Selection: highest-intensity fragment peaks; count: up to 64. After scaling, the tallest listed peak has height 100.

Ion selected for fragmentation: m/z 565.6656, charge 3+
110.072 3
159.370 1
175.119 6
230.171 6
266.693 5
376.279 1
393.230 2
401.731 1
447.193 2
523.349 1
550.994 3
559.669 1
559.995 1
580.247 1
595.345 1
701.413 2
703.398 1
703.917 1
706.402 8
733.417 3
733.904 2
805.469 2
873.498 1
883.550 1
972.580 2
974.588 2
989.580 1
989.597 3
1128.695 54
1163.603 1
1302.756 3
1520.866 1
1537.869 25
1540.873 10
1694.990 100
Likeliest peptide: [TMT6plex]-YLAEVATGEK[TMT6plex]R 99%
Molecular formula: C70[13C]8H129N17[15N]2O22
Error: -1.1 ppm
Explained intensity: 56%
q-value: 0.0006
Source protein: 14-3-3 protein gamma (Ywhag, P61982)
Location: 133-143
Organism: Mus musculus
Precursor neutral mass: 1693.975 Da
Order taken from the database: A3-E4, A6-E9
Fragment ions:
110.072 3 ?
159.370 1 ?
175.119 6 y1+
230.171 6 intact tag
266.693 5 y2++
376.279 1 ?
393.230 2 b1+
401.731 1 y5-NH3++
447.193 2 ?
523.349 1 ?
550.994 3 ?
559.669 1 parent-H2O+++
559.995 1 parent-NH3+++
580.247 1 ?
595.345 1 y9++
701.413 2 y4-NH3+
703.398 1 ?
703.917 1 ?
706.402 8 b4+
733.417 3 ?
733.904 2 ?
805.469 2 b5+
873.498 1 y6-NH3+
883.550 1 ?
972.580 2 y7-NH3+
974.588 2 ?
989.580 1 ?
989.597 3 y7+
1128.695 54 ?
1163.603 1 b9+
1302.756 3 y10+
1520.866 1 b10+
1537.869 25 ?
1540.873 10 ?
1694.990 100 parent+

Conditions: This one is from Mus musculus. Recorded for this sample: material: brain myelin; mixed conditions: wild type and FA2H knockout at 6, 13 and 17 months. The peptides result from digestion with trypsin. Acquired on LTQ Orbitrap Velos. Fragment peaks have been charge-reduced to 1+ wherever their charge could be determined.